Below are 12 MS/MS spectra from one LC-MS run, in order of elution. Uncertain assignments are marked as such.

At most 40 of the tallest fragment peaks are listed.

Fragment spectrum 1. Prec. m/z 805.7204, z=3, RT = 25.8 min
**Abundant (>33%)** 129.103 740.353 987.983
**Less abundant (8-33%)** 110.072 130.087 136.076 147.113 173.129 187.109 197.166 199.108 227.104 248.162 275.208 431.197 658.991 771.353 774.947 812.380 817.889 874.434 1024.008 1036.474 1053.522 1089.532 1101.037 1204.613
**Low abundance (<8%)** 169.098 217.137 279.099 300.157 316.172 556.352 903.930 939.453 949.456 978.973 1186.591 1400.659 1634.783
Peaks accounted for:
| m/z | ion |
|---|---|
| 147.113 | y_1+ |
| 275.208 | y_2+ |
| 1204.613 | y_11+ |
| 903.930 | y_16++ |
| 939.453 | y_17++ |
| 987.983 | y_18++ |
| 1101.037 | y_20++ |
| 129.103 | y_1-H2O+ |
| 130.087 | y_1-NH3+ |
| 1089.532 | y_10-H2O+ |
| 1186.591 | y_11-H2O+ |
| 978.973 | y_18-H2O++ |
| 187.109 | a_2+ |
Interpretation: DVPEPATDEEKPSASLTEEDKK
Probability correct: 0.90
Could also be: n/a
PTMs: none | Mass error: +2.4 ppm

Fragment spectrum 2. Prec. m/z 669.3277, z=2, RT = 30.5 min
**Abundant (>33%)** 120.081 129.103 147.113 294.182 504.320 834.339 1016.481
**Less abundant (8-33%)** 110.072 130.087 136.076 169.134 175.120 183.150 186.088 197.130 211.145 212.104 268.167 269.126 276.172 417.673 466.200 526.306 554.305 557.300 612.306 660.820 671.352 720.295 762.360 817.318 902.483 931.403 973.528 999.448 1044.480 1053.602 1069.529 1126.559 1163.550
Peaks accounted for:
| m/z | ion |
|---|---|
| 147.113 | y_1+ |
| 294.182 | y_2+ |
| 504.320 | y_4+ |
| 1069.529 | y_9+ |
| 1126.559 | y_10+ |
| 612.306 | y_11++ |
| 212.104 | b_2+ |
| 269.126 | b_3+ |
| 834.339 | b_8+ |
| 1044.480 | b_10+ |
| 129.103 | y_1-H2O+ |
| 130.087 | y_1-NH3+ |
| 276.172 | y_2-H2O+ |
| 817.318 | b_8-NH3+ |
| 1016.481 | a_10+ |
| 660.820 | precursor-NH3++ |
| 183.150 | internal PI-CO |
| 211.145 | internal PI |
| 120.081 | imm. F |
Interpretation: NPGSVNQDPIFK plus a sodium ion in place of a proton (+21.982 Da), site not determined
Probability correct: 0.90
Could also be: n/a

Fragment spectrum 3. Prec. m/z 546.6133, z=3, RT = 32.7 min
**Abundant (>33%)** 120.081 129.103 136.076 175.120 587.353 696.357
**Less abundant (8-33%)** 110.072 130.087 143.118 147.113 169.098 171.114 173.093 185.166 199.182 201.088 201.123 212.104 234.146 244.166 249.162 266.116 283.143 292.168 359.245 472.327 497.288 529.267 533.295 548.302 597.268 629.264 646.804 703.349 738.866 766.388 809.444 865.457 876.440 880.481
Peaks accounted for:
| m/z | ion |
|---|---|
| 175.120 | y_1+ |
| 359.245 | y_3+ |
| 472.327 | y_4+ |
| 587.353 | y_5+ |
| 201.088 | b_2+ |
| 173.093 | a_2+ |
| 110.072 | imm. H |
Interpretation: AELSHGANN[Deamidated]GVDIAIR
Probability correct: 0.60
Could also be: AELSHGAN[Deamidated]NGVDIAIR (0.15); something else (0.25)
Same sequence; the site is what is uncertain.

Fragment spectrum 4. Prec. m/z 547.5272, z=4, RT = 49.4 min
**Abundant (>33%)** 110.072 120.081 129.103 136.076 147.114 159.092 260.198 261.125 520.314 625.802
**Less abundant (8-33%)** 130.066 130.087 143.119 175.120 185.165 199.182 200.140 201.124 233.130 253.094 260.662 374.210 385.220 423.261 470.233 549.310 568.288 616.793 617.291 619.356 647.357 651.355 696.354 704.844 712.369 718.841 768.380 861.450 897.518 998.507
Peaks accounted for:
| m/z | ion |
|---|---|
| 147.114 | y_1+ |
| 260.198 | y_2+ |
| 423.261 | y_3+ |
| 520.314 | y_4+ |
| 260.662 | y_4++ |
| 651.355 | y_5+ |
| 385.220 | b_3+ |
| 647.357 | b_5+ |
| 861.450 | b_7+ |
| 998.507 | b_8+ |
| 568.288 | b_9++ |
| 625.802 | b_10++ |
| 718.841 | b_11++ |
| 768.380 | b_12++ |
| 129.103 | y_1-H2O+ |
| 130.087 | y_1-NH3+ |
| 616.793 | b_10-H2O++ |
| 617.291 | b_10-NH3++ |
| 619.356 | a_5+ |
| 233.130 | internal PY-CO |
| 253.094 | internal DH |
| 261.125 | internal PY |
| 374.210 | internal PYL |
| 110.072 | imm. H |
| 136.076 | imm. Y |
| 159.092 | imm. W |
Interpretation: DRLYVVDHHDWVMPYLK isolated at M+1
Probability correct: 0.99
Could also be: n/a
PTMs: none

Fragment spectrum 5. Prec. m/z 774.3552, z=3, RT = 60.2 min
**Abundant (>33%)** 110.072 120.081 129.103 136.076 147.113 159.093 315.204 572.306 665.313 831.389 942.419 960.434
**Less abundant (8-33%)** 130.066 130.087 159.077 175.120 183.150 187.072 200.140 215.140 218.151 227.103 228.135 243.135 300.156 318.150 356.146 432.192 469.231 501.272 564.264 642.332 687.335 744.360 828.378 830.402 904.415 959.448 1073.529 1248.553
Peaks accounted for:
| m/z | ion |
|---|---|
| 147.113 | y_1+ |
| 218.151 | y_2+ |
| 315.204 | y_3+ |
| 501.272 | y_5+ |
| 572.306 | y_6+ |
| 687.335 | y_7+ |
| 744.360 | y_8+ |
| 831.389 | y_9+ |
| 960.434 | y_10+ |
| 1073.529 | y_11+ |
| 318.150 | b_3+ |
| 432.192 | b_4+ |
| 642.332 | b_6+ |
| 904.415 | b_8+ |
| 1248.553 | b_12+ |
| 129.103 | y_1-H2O+ |
| 130.087 | y_1-NH3+ |
| 200.140 | y_2-H2O+ |
| 942.419 | y_10-H2O+ |
| 159.077 | internal SA |
| 187.072 | internal GE |
| 215.140 | internal EL-CO |
| 227.103 | internal EP |
| 228.135 | internal IN |
| 243.135 | internal EL |
| 300.156 | internal GEL |
Interpretation: M[Oxidation]GINPIMMSAGELESGN[Deamidated]AGEPAK
Probability correct: 0.99
Could also be: n/a
PTMs: oxidation on M1 and deamidation on N17 | Mass error: +2.3 ppm

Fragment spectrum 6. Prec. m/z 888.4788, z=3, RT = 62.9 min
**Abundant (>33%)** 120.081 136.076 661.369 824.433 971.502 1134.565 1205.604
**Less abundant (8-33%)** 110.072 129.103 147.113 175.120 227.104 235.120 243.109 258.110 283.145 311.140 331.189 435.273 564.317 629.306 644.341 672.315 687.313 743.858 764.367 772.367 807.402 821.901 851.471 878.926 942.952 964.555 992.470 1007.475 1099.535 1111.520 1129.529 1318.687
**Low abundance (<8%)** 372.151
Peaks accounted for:
| m/z | ion |
|---|---|
| 147.113 | y_1+ |
| 851.471 | y_7+ |
| 964.555 | y_8+ |
| 129.103 | y_1-H2O+ |
| 644.341 | b_6-H2O+ |
| 110.072 | imm. H |
| 120.081 | imm. F |
Interpretation: EKPHVAFLPSPGMGHIIPLFEFAK isolated at M+1
Probability correct: 0.60
Could also be: something else (0.40)

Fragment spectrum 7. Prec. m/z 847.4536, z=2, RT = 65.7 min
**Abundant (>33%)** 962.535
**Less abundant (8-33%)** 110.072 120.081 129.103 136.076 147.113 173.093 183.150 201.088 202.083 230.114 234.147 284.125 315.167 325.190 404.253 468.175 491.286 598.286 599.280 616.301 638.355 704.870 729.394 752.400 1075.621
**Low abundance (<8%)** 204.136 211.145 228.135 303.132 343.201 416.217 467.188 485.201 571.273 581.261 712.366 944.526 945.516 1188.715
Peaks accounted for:
| m/z | ion |
|---|---|
| 147.113 | y_1+ |
| 234.147 | y_2+ |
| 404.253 | y_4+ |
| 491.286 | y_5+ |
| 638.355 | y_6+ |
| 752.400 | y_7+ |
| 962.535 | y_9+ |
| 1075.621 | y_10+ |
| 1188.715 | y_11+ |
| 201.088 | b_2+ |
| 616.301 | b_6+ |
| 129.103 | y_1-H2O+ |
| 944.526 | y_9-H2O+ |
| 945.516 | y_9-NH3+ |
| 284.125 | b_3-H2O+ |
| 485.201 | b_5-H2O+ |
| 598.286 | b_6-H2O+ |
| 712.366 | b_7-NH3+ |
| 173.093 | a_2+ |
| 183.150 | internal LP-CO |
| 202.083 | internal SN |
| 211.145 | internal LP |
| 228.135 | internal NL |
| 303.132 | internal TSN |
| 315.167 | internal SNL |
| 325.190 | internal PIN |
| 416.217 | internal TSNL |
| 120.081 | imm. F |
Interpretation: EATSNLLPINFSGLSK isolated at M+3
Probability correct: 0.90
Could also be: n/a
PTMs: none

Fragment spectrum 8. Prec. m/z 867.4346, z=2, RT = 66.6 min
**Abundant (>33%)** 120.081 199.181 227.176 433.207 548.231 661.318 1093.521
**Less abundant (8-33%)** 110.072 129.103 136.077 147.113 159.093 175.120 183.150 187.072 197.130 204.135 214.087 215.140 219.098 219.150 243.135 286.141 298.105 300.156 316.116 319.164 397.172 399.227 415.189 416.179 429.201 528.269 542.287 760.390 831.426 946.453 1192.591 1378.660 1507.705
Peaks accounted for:
| m/z | ion |
|---|---|
| 147.113 | y_1+ |
| 204.135 | y_2+ |
| 319.164 | y_3+ |
| 433.207 | y_4+ |
| 548.231 | y_5+ |
| 661.318 | y_6+ |
| 760.390 | y_7+ |
| 831.426 | y_8+ |
| 946.453 | y_9+ |
| 1093.521 | y_10+ |
| 1192.591 | y_11+ |
| 1378.660 | y_13+ |
| 1507.705 | y_14+ |
| 227.176 | b_2+ |
| 542.287 | b_5+ |
| 129.103 | y_1-H2O+ |
| 416.179 | y_4-NH3+ |
| 199.181 | a_2+ |
| 187.072 | internal EG |
| 215.140 | internal LE-CO |
| 243.135 | internal LE |
| 286.141 | internal GEV |
| 298.105 | internal EGE-H2O |
| 300.156 | internal LEG |
| 316.116 | internal EGE |
| 399.227 | internal DAVL |
| 429.201 | internal LEGE |
| 120.081 | imm. F |
Interpretation: ILEGEVFDAVLDNN[Deamidated]GK
Probability correct: 0.99
Could also be: n/a
PTMs: deamidation on N14 | Mass error: +1.6 ppm

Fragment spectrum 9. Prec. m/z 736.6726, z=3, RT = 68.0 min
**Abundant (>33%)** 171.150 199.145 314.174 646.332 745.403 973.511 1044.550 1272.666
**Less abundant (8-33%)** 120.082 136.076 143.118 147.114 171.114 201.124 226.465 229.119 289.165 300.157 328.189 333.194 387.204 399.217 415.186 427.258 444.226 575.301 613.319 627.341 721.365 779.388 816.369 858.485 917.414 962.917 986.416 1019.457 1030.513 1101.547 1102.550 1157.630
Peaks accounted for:
| m/z | ion |
|---|---|
| 289.165 | y_2+ |
| 721.365 | y_6+ |
| 962.917 | y_17++ |
| 1019.457 | y_18++ |
| 171.114 | b_2+ |
| 986.416 | b_9+ |
| 143.118 | a_2+ |
| 120.082 | imm. F |
| 136.076 | imm. Y |
Interpretation: GILGYTEDDVVSTDFIGDNR with a sodium ion in place of a proton (+21.982 Da); the site is not settled
Probability correct: 0.20
Could also be: GILGYTEDDVVSTDFLGDNR, carrying a sodium ion in place of a proton (+21.982 Da) at an undetermined site (0.20); something else (0.60)
The I/L forms fit the peaks equally well.

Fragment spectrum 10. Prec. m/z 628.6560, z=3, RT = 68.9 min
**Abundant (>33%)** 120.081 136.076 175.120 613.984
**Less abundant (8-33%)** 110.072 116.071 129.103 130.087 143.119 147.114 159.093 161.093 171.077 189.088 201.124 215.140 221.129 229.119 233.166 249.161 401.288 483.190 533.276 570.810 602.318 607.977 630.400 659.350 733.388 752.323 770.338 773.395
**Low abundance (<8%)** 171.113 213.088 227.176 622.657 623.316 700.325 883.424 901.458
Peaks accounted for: -
Interpretation: no reliable match

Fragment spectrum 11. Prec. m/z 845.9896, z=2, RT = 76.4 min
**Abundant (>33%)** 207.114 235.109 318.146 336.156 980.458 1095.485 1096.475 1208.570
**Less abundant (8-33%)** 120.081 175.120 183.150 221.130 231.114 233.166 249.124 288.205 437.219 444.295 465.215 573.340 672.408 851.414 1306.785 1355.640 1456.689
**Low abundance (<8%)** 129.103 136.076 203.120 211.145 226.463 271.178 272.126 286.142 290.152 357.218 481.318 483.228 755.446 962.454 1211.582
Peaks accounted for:
| m/z | ion |
|---|---|
| 175.120 | y_1+ |
| 288.205 | y_2+ |
| 755.446 | y_6+ |
| 1306.785 | y_11+ |
| 286.142 | b_3+ |
| 271.178 | y_2-NH3+ |
Interpretation: IN[Deamidated]GVPIELVQPEILR
Probability correct: 0.70
Could also be: something else (0.30)

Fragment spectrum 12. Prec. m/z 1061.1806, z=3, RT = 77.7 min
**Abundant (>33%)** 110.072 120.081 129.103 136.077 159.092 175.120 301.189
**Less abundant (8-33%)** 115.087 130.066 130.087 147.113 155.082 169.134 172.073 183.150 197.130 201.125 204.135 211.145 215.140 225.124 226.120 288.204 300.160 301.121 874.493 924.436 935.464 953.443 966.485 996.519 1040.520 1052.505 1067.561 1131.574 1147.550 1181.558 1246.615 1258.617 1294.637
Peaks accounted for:
| m/z | ion |
|---|---|
| 147.113 | y_1+ |
| 204.135 | y_2+ |
| 924.436 | y_8+ |
| 953.443 | b_9+ |
| 1052.505 | b_10+ |
| 1181.558 | b_11+ |
| 1294.637 | b_12+ |
| 129.103 | y_1-H2O+ |
| 130.087 | y_1-NH3+ |
| 110.072 | imm. H |
| 120.081 | imm. F |
| 159.092 | imm. W |
Interpretation: SVTLHDEGNVELWDLSSNFIFTEEDVGK isolated at M+1
Probability correct: 0.85
Could also be: something else (0.15)
PTMs: none

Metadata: Digestion protease: trypsin. Ion dissociation was performed by HCD.